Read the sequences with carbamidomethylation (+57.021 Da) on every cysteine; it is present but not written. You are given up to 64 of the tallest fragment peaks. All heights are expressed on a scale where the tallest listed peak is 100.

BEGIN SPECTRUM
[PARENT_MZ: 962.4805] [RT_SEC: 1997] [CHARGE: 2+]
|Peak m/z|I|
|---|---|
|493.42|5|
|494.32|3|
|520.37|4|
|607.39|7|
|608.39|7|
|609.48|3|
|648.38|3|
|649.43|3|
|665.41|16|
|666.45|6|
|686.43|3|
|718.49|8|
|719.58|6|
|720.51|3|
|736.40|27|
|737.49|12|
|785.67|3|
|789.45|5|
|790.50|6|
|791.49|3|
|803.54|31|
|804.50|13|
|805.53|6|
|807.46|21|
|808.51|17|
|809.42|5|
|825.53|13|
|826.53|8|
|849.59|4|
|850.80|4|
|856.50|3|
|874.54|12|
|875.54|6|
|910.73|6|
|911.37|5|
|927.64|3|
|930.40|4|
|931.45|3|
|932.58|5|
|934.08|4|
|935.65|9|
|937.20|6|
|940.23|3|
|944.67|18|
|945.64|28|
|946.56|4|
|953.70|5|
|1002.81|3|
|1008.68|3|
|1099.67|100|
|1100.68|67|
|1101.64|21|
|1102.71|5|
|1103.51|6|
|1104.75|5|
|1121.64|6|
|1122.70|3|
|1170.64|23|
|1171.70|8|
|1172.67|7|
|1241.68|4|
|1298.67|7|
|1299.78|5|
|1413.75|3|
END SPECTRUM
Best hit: EPLGNDGAAPGAAPVSGSAASK
Confidence: 0.90
Modifications: none
Theoretical neutral mass: 1922.9334 Da
Precursor error: +6.8 ppm
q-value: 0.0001
Protein: Vacuolar protein sorting-associated protein 11 homolog (Vps11, Q91W86)
Taxon: Mus musculus
Observed mass: 1922.946 Da
Order not shown by the fragments: E1-P2, L3-N5, P10-G11, P14-V15, G17-K22
Labelled peaks: 520.37 y6, 607.39 y7, 803.54 y9, 874.54 y10, 945.64 y11, 1099.67 y13, 1170.64 y14, 1241.68 y15, 1298.67 y16, 1413.75 y17, 849.59 y20(2+), 825.53 b9, 1121.64 b13, 856.50 y10-18, 927.64 y11-18, 493.42 b5-18, 665.41 b7-18, 736.40 b8-18, 807.46 b9-18, 1103.51 b13-18, 953.70 p-18(2+), 804.50 y9 13C, 826.53 b9 13C, 875.54 y10 13C, 946.56 y11 13C, 1100.68 y13 13C, 1122.70 b13 13C, 1171.70 y14 13C

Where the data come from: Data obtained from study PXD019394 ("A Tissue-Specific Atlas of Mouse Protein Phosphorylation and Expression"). This sample is of Mus musculus origin. Conditions of this sample: run type: fraction series; material: brain; extract: whole proteome, in-gel tryptic digest; fraction: 5. Enzyme: trypsin. The mass spectrometer used was LTQ Orbitrap, with CID as the fragmentation method. Low-resolution MS/MS; allow 0.5 m/z on fragment masses.